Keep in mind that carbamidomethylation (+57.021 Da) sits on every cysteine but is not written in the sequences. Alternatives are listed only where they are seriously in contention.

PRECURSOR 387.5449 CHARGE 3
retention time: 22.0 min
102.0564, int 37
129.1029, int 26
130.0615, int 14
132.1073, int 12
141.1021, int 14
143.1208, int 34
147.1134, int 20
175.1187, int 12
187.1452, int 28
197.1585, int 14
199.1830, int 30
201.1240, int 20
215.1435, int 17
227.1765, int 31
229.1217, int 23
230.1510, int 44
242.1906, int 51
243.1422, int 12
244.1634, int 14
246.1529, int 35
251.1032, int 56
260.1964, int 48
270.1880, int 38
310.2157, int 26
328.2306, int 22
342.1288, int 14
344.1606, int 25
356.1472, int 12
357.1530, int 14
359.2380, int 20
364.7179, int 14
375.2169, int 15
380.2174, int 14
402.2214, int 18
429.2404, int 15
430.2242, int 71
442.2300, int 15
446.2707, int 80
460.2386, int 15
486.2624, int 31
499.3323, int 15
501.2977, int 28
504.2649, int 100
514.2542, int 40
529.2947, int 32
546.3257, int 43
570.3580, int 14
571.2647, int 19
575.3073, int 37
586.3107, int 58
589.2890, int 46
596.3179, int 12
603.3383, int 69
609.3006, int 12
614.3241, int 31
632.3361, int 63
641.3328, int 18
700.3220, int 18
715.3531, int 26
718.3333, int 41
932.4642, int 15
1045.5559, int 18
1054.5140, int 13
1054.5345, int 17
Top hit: RICVGESLAR
ID confidence: very strong
Mods: only the fixed ones
Calculated mass: 1159.6132 Da
Precursor error: -0.3 ppm
Backbone bonds with an ion: 8 of 9
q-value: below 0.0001
Order not shown by the fragments: R1-I2
Marked peaks:
446.2707  y4
430.2242  b3
632.3361  y6
586.3107  b5
270.1880  b2
575.3073  y5
246.1529  y2
529.2947  b4
614.3241  y6-H2O
501.2977  a4
715.3531  b6
359.2380  y3
402.2214  a3
429.2404  y4-NH3
175.1187  y1

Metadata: Digest: trypsin.